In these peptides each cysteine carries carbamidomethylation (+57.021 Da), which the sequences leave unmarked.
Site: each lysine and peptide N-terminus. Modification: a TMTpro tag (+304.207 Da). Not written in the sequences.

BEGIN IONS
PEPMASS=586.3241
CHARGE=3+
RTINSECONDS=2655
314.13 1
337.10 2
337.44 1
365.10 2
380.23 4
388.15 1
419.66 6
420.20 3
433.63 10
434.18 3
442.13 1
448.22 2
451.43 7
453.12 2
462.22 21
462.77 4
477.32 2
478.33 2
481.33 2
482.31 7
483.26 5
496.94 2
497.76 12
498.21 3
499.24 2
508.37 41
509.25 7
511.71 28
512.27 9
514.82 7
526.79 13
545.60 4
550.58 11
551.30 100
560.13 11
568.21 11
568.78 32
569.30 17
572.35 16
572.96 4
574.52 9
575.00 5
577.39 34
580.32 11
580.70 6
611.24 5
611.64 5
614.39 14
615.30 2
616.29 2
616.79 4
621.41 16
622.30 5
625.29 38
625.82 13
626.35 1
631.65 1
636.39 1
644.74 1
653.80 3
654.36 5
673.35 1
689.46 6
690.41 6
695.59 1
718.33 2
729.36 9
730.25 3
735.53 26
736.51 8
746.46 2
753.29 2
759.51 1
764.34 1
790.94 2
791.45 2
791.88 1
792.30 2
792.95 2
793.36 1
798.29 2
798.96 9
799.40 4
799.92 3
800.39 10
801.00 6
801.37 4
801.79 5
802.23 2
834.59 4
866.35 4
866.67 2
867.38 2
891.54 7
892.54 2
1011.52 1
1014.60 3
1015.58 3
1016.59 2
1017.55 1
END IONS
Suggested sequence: HGDDHGVNLGK
Match probability: 99%
Formula: C63[13C]14H123N19[15N]4O23; Monoisotopic mass: 1755.9513 Da; Precursor error: -0.5 ppm; Intensity explained: 41%; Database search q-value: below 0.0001; Neutral mass: 1755.950 Da; Order not shown by the fragments: H1-D3
Identified fragments:
m/z 451.43: y1+
m/z 462.22: b6++
m/z 481.33: b2-H2O+
m/z 508.37: y2+
m/z 509.25: y2+ isotope
m/z 511.71: b7++
m/z 514.82: y7++
m/z 568.78: b8++
m/z 572.35: y8++
m/z 580.32: prec-H2O+++
m/z 614.39: b3+
m/z 615.30: b3+ isotope
m/z 621.41: y3+
m/z 622.30: y3+ isotope
m/z 625.29: b9++
m/z 729.36: b4+
m/z 730.25: b4+ isotope
m/z 735.53: y4+
m/z 736.51: y4+ isotope
m/z 834.59: y5+
m/z 866.35: b5+
m/z 891.54: y6+
m/z 892.54: y6+ isotope

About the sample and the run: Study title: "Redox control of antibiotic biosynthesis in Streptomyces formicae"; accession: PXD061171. Sampled organism(s): Streptomyces formicae. Sample conditions: material: whole-cell biomass; medium: SFM agar; time: 5 days growth. The proteins were cleaved with trypsin. The instrument was Orbitrap Eclipse, and the fragmentation method was CID. Fragment m/z values are accurate only to about 0.5.